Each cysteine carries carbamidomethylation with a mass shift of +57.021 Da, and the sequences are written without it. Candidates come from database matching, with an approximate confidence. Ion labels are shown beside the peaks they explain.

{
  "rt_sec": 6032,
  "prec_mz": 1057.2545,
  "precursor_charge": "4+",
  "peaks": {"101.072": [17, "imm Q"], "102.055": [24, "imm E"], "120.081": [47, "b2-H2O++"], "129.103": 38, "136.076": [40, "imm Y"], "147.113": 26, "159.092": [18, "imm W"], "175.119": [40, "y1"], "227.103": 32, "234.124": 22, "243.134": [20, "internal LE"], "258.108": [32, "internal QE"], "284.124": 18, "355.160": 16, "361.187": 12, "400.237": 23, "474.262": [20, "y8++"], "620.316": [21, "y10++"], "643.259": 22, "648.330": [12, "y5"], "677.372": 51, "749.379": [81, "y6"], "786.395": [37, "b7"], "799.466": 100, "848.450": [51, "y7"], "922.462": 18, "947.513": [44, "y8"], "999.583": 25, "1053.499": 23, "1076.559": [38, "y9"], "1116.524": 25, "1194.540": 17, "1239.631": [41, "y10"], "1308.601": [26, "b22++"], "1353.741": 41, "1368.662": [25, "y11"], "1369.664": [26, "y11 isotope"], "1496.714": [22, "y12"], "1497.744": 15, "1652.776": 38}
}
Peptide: KQEETAVLEEDSADWEKELQQELQEYEVVTESEKR isolated at M+1
Estimated probability: 90%
Runners-up: nothing close
PTMs: none; Elemental formula: C180H282N46O71; Calculated mass: 4223.9870 Da; Backbone bonds with an ion: 11 of 34; Source protein: Synapse-associated protein 1 (SYAP1, Q96A49)

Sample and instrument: The sample under study is from Homo sapiens. The protease used was trypsin. Ion dissociation was performed by HCD.